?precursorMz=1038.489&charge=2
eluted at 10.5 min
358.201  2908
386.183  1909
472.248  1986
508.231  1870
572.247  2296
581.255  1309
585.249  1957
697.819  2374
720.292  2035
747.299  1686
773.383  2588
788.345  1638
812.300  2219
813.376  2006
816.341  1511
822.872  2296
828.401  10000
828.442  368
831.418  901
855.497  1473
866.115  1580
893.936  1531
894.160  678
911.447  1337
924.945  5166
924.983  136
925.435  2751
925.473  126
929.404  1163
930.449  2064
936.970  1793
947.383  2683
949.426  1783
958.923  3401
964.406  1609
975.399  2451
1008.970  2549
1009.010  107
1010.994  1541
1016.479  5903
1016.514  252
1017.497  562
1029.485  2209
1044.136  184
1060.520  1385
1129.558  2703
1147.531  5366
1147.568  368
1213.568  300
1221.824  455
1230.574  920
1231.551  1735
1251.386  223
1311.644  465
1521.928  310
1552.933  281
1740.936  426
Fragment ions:
358.201: y3 +PNK
472.248: y4 +N
828.401: y7 +PVC(cam)
1016.479: y9 +ST
1129.558: y10 +L
924.945: y18^2
747.299: b8
1060.520: b11 +SLL
1147.531: b12 +S
911.447: y8-H2O
1311.644: y12-H2O
585.249: b6-H2O
816.341: b9-H2O
929.404: b10-H2O
1230.574: b13-H2O
1029.485: prec-H2O^2
Rank 1: (cam)-GLASGC(cam)SGSLLSTPVC(cam)NPNK [doubtful]

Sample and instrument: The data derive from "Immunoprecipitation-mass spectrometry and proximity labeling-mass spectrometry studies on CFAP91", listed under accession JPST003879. Species sampled: Mus musculus. Sample conditions: method: nanoLC-MS/MS, timsTOF Pro. The proteins had been digested by trypsin.